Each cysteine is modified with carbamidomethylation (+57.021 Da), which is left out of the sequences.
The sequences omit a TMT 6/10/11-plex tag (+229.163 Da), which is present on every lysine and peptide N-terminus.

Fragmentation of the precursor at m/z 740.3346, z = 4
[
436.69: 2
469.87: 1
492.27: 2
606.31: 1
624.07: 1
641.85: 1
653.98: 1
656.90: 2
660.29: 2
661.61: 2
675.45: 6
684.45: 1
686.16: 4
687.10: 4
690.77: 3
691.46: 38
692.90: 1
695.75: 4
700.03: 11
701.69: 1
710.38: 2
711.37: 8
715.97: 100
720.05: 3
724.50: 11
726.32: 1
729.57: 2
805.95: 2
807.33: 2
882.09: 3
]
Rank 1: no confident match
Precursor neutral mass: 2957.309 Da

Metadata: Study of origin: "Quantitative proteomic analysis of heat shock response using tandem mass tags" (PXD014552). The biological material was derived from Saccharomyces cerevisiae. The sample: run type: fraction series; method: TMT 2-plex, multinotch SPS-MS3, Orbitrap Fusion; fraction: super-fraction 8. Fragment tolerance: 0.5 m/z.